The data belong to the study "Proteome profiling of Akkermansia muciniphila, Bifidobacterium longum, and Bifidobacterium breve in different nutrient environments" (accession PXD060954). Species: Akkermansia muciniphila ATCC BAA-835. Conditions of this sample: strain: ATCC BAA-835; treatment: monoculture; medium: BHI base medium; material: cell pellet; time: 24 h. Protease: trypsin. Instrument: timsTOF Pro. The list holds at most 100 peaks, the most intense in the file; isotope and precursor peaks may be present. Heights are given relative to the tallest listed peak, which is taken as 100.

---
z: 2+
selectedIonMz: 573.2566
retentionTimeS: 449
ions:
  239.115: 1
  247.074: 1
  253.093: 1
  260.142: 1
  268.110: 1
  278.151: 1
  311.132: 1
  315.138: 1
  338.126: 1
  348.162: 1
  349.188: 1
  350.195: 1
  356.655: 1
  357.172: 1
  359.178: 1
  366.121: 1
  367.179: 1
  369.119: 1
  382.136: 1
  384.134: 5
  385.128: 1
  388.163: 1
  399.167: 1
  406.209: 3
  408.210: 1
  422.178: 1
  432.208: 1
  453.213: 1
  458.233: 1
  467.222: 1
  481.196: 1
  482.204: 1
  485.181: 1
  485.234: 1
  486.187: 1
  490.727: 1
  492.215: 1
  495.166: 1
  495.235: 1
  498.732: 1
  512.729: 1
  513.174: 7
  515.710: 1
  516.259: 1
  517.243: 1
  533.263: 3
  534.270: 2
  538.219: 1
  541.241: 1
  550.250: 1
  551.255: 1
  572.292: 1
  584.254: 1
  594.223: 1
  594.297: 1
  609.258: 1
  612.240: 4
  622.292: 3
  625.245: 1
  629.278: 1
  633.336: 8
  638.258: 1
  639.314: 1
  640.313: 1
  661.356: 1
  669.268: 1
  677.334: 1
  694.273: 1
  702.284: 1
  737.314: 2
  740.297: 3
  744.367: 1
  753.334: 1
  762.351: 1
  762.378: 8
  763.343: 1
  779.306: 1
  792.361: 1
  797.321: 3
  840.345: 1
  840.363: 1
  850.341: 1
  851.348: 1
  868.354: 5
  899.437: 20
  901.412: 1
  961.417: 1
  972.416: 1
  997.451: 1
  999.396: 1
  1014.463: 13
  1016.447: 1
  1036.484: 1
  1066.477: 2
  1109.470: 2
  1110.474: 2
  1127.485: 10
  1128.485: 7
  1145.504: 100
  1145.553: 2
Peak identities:
y2: 278.151
y3: 349.188
y4: 406.209
y6: 633.336
y7: 762.378
y8: 899.437
y9: 1014.463
b2: 247.074
b3: 384.134
b4: 513.174
b5: 612.240
b6: 740.297
b7: 797.321
b7(2+): 399.167
b8: 868.354
b9: 999.396
y2-18: 260.142
y5-17: 517.243
y7-18: 744.367
y9-18(2+): 498.732
b3-18: 366.121
b4-18: 495.166
b7-18: 779.306
b8-18: 850.341
a4: 485.181
a8: 840.363
parent: 1145.504
int. EVQ: 357.172
int. DHE: 382.136
int. QGAM: 388.163
a4 isotope: 486.187
b8-18 isotope: 851.348
ID: MDHEVQGAMK
ID confidence: 99%
PTMs: none | Chemical formula: C46H76N14O16S2 | Calculated mass: 1144.5005 Da | Bonds covered: 9 of 9 | Protein's organism: Akkermansia muciniphila | Measured neutral mass: 1144.499 Da | Order not shown by the fragments: none